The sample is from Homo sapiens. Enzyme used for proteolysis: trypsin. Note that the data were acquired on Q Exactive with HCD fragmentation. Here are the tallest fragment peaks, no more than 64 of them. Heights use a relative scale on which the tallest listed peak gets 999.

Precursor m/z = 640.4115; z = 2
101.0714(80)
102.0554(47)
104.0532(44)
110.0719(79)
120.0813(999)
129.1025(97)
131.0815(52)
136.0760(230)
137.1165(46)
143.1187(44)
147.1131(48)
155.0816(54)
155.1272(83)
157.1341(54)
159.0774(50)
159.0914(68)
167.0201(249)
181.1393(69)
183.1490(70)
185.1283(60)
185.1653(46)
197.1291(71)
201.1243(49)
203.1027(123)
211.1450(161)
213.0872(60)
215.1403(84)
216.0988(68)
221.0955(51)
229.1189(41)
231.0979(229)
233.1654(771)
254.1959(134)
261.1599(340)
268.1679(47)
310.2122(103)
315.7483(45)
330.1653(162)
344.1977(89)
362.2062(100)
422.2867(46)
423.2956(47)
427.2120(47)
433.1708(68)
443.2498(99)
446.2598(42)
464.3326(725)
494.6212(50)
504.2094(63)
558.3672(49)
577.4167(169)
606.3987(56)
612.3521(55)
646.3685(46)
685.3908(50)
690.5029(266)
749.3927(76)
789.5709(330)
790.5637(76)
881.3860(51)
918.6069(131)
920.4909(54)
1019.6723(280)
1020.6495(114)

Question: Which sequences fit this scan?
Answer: {"FLTEVLLPIVK(+8.01)": "very high, 99%"}

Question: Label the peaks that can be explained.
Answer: 120.0813 is immonium F, 233.1654 is a(2), 464.3326 is y(4), 261.1599 is b(2), 789.5709 is y(7), 690.5029 is y(6), 231.0979 is internal TE, 577.4167 is y(5), 330.1653 is internal TEV, 211.1450 is internal LP, 254.1959 is y(2), 918.6069 is y(8), 203.1027 is internal TE-28, 310.2122 is internal PIV, 362.2062 is b(3), 443.2498 is internal LTEV, 344.1977 is b(3)-18, 215.1403 is internal LT, 155.1272 is y(1), 197.1291 is internal LT-18, 183.1490 is internal LP-28, 213.0872 is internal TE-18, 685.3908 is b(6)-18, 558.3672 is y(10)-17^2+, 201.1243 is internal EV-28, 102.0554 is immonium E, 423.2956 is internal VLLP, 137.1165 is y(1)-18, 229.1189 is internal EV